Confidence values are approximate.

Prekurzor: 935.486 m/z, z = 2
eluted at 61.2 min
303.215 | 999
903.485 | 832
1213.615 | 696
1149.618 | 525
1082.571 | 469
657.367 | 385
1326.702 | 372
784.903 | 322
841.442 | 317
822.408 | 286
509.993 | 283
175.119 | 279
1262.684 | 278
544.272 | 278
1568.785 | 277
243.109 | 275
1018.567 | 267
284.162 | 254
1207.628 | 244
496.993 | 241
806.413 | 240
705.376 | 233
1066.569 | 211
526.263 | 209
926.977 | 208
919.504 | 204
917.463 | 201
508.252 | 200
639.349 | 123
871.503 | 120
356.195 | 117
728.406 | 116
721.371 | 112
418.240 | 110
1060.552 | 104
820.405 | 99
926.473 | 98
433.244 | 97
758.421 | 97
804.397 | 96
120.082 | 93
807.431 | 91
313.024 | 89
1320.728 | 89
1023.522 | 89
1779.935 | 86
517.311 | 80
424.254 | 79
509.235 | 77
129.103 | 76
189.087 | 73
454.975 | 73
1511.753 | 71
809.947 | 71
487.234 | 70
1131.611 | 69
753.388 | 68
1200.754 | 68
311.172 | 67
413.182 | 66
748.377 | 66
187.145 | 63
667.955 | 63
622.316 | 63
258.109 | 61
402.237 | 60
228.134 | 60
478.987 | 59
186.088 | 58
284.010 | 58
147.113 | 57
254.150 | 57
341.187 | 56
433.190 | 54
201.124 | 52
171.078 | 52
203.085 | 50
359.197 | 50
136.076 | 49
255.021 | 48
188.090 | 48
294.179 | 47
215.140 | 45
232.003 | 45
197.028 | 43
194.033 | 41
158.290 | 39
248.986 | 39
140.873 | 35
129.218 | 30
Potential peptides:
1. STIGGQIMYLTGMVDKR: leaning
2. STIGGQIM(ox)FLTGMVDKR: doubtful
Explained peaks for the first candidate:
m/z 136.076: Imm-Y
m/z 171.078: b2-H2O
m/z 175.119: y1
m/z 186.088: internal GQ
m/z 187.145: internal TI-CO
m/z 189.087: b2
m/z 215.140: internal TI
m/z 228.134: internal IGG
m/z 243.109: internal GGQ
m/z 284.162: b3-H2O
m/z 303.215: y2
m/z 341.187: b4-H2O
m/z 356.195: internal IGGQ
m/z 359.197: b4
m/z 418.240: y3
m/z 517.311: y4
m/z 526.263: b6-H2O
m/z 544.272: b6
m/z 639.349: b7-H2O
m/z 657.367: b7
m/z 705.376: y6
m/z 784.903: y14^2+
m/z 806.413: y7
m/z 841.442: y15^2+
m/z 919.504: y8
m/z 926.473: parent-H2O^2+
m/z 926.977: parent-NH3^2+
m/z 1082.571: y9
m/z 1213.615: y10
m/z 1326.702: y11
m/z 1511.753: y13
m/z 1568.785: y14

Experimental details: The sample analysed here came from Homo sapiens. Digested with trypsin. Peptides were fragmented with HCD.